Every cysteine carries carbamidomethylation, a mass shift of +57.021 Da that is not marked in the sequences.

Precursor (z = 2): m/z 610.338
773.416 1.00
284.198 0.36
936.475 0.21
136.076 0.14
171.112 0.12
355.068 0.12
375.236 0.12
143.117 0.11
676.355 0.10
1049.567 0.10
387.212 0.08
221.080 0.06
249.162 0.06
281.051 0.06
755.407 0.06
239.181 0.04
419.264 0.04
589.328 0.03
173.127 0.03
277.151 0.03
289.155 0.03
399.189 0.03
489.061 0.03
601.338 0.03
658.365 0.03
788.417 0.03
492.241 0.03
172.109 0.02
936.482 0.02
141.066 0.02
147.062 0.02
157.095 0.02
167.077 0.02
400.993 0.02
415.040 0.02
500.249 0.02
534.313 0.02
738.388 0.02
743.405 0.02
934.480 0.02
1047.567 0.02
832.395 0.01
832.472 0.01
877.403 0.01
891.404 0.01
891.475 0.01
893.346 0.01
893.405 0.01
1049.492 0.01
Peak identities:
m/z 375.24: y(3)
m/z 589.33: y(5)
m/z 676.36: y(6)
m/z 773.42: y(7)
m/z 387.21: y(7)^2
m/z 936.48: y(8)
m/z 1049.57: y(9)
m/z 171.11: b(2)
m/z 284.20: b(3)
m/z 658.37: y(6)-H2O
m/z 755.41: y(7)-H2O
m/z 143.12: a(2)
m/z 601.34: prec-H2O^2
m/z 399.19: int PSVD
m/z 136.08: imm. Y
Peptide call: GILYPSVDSIR
Probability correct: 99%
Modified residues: none
Elemental formula: C55H90N14O17
Intensity explained: 72%
Cleavages seen: 6 of 10
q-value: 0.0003
Residues the ladder does not order: G1-I2, V7-D8, S9-R11

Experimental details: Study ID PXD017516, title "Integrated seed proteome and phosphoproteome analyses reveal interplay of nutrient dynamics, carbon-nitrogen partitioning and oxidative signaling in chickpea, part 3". In terms of species, the sample is from Cicer arietinum. Protein digestion was performed with trypsin. Acquisition was done on TripleTOF 6600.